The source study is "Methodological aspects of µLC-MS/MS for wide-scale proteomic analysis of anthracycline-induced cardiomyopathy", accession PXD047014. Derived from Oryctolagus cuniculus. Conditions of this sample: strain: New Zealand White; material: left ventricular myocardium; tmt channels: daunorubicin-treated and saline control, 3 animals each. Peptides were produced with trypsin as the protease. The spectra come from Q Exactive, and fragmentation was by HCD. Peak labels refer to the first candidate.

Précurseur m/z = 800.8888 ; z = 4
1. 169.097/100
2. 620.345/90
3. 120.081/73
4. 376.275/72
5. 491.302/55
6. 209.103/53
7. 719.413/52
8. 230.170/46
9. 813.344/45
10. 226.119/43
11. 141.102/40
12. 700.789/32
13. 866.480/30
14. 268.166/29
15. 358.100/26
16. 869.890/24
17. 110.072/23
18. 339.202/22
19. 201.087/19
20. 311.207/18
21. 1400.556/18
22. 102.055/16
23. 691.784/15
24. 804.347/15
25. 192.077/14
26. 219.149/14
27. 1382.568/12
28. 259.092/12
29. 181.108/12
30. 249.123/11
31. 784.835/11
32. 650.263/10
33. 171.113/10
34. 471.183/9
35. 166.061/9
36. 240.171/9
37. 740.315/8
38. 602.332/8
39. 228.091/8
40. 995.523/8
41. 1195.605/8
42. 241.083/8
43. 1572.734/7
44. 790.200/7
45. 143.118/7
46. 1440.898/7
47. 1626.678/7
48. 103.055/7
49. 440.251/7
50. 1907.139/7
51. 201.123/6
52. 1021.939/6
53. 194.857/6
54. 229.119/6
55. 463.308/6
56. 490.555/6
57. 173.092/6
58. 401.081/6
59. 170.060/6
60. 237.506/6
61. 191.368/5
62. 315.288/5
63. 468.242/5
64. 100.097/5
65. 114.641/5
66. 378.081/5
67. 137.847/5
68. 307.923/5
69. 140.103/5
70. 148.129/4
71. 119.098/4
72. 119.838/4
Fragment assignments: 376.275: y1, 491.302: y2, 620.345: y3, 719.413: y4, 866.480: y5, 995.523: y6, 1195.605: y8, 209.103: b2, 358.100: b3, 471.183: b4, 804.347: b7, 650.263: b11(2+), 700.789: b12(2+), 784.835: b14(2+), 813.344: b15(2+), 869.890: b16(2+), 602.332: y3-H2O, 1382.568: b12-H2O, 691.784: b12-H2O(2+), 740.315: b13-H2O(2+), 181.108: a2, 141.102: int PA-CO, 143.118: int GL-CO, 169.097: int PA, 171.113: int GL, 173.092: int AE-CO, 201.087: int AE, 201.123: int VE-CO, 226.119: int PAG, 229.119: int VE, 241.083: int EE-H2O, 259.092: int EE, 268.166: int GLP, 339.202: int PAGL, 468.242: int PAVAE, 102.055: Imm-E, 110.072: Imm-H, 120.081: Imm-F, 230.170: whole tag
What it could be: {"AHC[Methylthio]IYGLHNDETPAGLPAVAEEFVEDK[TMT6plex]": 0.99}
Modifications: methylthio (MMTS) blocking on C3 and a TMT 6/10/11-plex tag on K27
Formula: C138[13C]4H215N34[15N]O45S2
Precursor mass error: +3.2 ppm
Bonds covered: 16 of 26
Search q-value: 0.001
Taxon: Oryctolagus cuniculus
Stretches of unproven order: A1-H2, Y5-L7, H8-E11, P13-A14, P17-V19, A20-E21